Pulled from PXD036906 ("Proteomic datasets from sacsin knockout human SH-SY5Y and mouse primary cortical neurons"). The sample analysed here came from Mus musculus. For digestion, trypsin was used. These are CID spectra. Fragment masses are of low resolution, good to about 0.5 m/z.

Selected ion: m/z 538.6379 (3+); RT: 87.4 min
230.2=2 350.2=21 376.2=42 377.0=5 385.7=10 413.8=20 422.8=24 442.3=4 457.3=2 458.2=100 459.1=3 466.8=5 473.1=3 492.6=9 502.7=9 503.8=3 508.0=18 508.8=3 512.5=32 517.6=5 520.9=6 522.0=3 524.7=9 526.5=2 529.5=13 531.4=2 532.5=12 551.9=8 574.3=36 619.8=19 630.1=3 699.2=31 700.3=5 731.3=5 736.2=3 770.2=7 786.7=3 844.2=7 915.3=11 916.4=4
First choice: [+229.1629]-ESALTLAC[+57.0215]YK[+229.1629]
P(correct): 0.99
Other candidates: none in contention
Modified residues: a TMT 6/10/11-plex tag on the N-terminus, carbamidomethylation on C8 and a TMT 6/10/11-plex tag on K10
Chemical formula: C66[13C]8H122N14[15N]2O21S
Calculated monoisotopic mass: 1612.8900 Da
Error: +1.1 ppm
Matched intensity: 66%
Cleavages seen: 5 of 9
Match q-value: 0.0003
Order not shown by the fragments: E1-L4, C8-Y9
Interpreted peaks: 350.2 = y3^2+; 376.2 = y1; 377.0 = y1 isotope; 385.7 = y4^2+; 413.8 = b6-18^2+; 422.8 = b6^2+; 442.3 = y5^2+; 458.2 = b7^2+; 492.6 = y6^2+; 532.5 = parent-18^3+; 619.8 = b9^2+; 630.1 = b4; 699.2 = y3; 700.3 = y3 isotope; 731.3 = b5; 770.2 = y4; 844.2 = b6; 915.3 = b7; 916.4 = b7 isotope